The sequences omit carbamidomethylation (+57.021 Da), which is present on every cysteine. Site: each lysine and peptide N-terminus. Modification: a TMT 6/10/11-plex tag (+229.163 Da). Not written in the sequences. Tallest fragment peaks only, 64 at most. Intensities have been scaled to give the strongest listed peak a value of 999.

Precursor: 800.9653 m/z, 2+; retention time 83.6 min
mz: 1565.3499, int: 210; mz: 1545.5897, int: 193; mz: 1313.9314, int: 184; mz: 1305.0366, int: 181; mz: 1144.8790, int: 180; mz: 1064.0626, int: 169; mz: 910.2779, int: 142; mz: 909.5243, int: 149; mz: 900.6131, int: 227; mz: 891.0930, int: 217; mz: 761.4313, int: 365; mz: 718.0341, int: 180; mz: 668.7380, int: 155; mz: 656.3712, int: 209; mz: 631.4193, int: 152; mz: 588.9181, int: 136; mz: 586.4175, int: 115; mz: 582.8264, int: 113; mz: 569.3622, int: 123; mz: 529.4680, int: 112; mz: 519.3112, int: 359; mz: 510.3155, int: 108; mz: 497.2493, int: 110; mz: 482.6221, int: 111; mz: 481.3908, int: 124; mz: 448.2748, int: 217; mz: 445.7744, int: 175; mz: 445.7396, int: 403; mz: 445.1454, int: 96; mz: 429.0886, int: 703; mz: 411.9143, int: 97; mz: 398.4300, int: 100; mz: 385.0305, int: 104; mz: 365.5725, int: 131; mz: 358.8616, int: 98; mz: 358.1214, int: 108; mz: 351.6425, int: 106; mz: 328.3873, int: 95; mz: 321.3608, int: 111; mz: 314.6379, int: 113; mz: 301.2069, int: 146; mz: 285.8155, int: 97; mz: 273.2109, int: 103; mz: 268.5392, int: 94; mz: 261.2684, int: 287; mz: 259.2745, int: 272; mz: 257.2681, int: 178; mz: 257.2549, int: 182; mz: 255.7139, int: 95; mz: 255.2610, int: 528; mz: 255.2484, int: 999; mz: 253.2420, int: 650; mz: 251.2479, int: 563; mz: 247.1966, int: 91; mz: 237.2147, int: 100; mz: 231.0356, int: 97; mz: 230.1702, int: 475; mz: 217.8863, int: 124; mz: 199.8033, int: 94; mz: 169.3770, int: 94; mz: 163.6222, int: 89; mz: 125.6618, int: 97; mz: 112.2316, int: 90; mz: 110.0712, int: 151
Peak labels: 761.43 y6; 301.21 b1; 448.27 b2; 519.31 b3; 656.37 b4; 273.21 a1; 110.07 Imm-H; 230.17 whole tag
Suggested sequence: AFAHALGEAGAK
Reliability: fairly high, 90%
Other candidates: none
Modifications: only the fixed ones | Chemical formula: C67[13C]8H119N17[15N]2O19 | Theoretical neutral mass: 1599.9139 Da | Precursor error: +1.4 ppm | Cleavages seen: 5 of 11 | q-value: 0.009 | Residues the ladder does not order: A5-L6, G7-K12

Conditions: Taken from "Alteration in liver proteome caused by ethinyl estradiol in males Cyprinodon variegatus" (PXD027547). Sample origin: Cyprinodon variegatus. Conditions of this sample: run type: fraction series; material: liver; sex: male; TMT mix: 5 ethinyl estradiol 100 ng/L pools and 5 solvent control (DMSO) pools; time: 7 days exposure. Proteins were subjected to digestion with trypsin. Instrument | LTQ Orbitrap Elite.